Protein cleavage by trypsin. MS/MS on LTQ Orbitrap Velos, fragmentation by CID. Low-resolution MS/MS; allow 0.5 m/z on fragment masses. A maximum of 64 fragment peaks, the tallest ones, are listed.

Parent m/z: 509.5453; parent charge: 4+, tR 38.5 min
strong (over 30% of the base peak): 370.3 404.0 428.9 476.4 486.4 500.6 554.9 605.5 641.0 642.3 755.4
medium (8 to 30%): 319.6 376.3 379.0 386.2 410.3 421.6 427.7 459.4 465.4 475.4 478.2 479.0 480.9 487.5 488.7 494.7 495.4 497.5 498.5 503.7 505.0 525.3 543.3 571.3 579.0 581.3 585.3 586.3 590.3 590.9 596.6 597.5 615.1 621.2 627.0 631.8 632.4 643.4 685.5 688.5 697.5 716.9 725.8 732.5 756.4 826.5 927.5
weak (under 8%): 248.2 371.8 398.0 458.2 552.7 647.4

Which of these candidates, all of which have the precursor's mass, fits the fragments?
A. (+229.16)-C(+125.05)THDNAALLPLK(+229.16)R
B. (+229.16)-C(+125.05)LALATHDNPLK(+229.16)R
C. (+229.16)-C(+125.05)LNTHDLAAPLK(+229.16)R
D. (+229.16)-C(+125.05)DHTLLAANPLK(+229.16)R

B, which is (+229.16)-C(+125.05)LALATHDNPLK(+229.16)R.

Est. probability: 0.99
Matched peaks:
y8^2	605.5
y7^2	554.9
y9^2	641.0
b3	642.3
y5^2	428.9
y6^2	486.4
b4	755.4
y7^3	370.3
y8^3	404.0
b5	826.5
b3+i	643.4
y10^2	697.5
b8^2	590.3
b2	571.3
a2	543.3
b6	927.5
b4+i	756.4
y8-H2O^3	398.0
b9^2	647.4
y4^2	371.8
b1	458.2